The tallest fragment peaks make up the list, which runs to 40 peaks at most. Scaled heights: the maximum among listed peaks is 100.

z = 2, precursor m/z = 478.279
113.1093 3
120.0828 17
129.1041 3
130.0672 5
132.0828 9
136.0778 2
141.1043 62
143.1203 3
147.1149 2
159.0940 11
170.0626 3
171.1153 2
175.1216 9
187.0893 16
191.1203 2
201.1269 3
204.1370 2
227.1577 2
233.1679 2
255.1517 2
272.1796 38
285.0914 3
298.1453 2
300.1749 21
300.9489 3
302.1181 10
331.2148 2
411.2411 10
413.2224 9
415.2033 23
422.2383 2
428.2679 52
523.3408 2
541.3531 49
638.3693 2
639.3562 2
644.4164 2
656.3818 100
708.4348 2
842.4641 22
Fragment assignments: 175.12 [y1], 331.21 [y3], 428.27 [y4], 541.35 [y5], 656.38 [y6], 842.46 [y7], 300.17 [b2], 415.20 [b3], 411.24 [y4-NH3], 638.37 [y6-H2O], 639.36 [y6-NH3], 413.22 [y7-NH3^2+], 272.18 [a2], 302.12 [int. WD], 159.09 [imm. W]
Rank 1: LWDLPGVR (99%)
Formula: C45H70N12O11; Calculated mass: 954.5287 Da; Matched intensity: 70%; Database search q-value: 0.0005; Observed mass: 954.543 Da

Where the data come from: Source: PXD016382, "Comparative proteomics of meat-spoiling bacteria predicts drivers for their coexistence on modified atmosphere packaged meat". Sample details: material: bacterial cells; medium: meat simulation medium; time: exponential growth phase. The enzyme used for digestion was trypsin. The spectra come from Q Exactive HF-X, and fragmentation was by HCD.